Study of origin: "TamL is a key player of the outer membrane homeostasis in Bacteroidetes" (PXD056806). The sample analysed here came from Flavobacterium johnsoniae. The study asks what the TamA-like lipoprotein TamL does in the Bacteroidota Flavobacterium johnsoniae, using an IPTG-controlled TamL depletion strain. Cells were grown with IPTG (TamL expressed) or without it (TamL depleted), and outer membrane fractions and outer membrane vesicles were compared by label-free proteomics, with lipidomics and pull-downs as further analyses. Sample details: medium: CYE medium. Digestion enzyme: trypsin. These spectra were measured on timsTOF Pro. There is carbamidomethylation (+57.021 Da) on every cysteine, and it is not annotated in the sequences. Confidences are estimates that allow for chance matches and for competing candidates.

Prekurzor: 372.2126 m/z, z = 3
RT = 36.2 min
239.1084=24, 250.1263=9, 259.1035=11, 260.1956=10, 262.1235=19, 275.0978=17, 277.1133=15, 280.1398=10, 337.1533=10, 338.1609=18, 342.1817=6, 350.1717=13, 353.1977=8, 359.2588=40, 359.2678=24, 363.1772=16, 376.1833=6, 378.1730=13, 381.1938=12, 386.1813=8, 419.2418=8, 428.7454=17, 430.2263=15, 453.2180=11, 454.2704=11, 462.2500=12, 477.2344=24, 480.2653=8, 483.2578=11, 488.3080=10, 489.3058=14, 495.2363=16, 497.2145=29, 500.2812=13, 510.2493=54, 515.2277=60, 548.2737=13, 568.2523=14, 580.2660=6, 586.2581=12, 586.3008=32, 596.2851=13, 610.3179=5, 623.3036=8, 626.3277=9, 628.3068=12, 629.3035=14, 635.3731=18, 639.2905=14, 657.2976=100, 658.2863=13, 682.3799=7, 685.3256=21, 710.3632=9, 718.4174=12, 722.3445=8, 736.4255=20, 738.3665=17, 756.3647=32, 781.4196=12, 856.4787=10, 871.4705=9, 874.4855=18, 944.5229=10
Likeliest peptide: VAAHTFEVLK
Certainty: secure
Elemental formula: C52H83N13O14; Mass error: -2.0 ppm; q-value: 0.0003; Source protein: Hypothetical lipoprotein (Fjoh_2300, A5FHJ6); Organism: Flavobacterium johnsoniae; Order not shown by the fragments: V1-A2, A3-H4, L9-K10
Labelled peaks:
756.3647 b7
359.2678 y3
736.4255 y6
635.3731 y5
738.3665 b7-H2O
718.4174 y6-H2O
462.2500 b5-H2O
260.1956 y2
488.3080 y4
944.5229 y8
480.2653 b5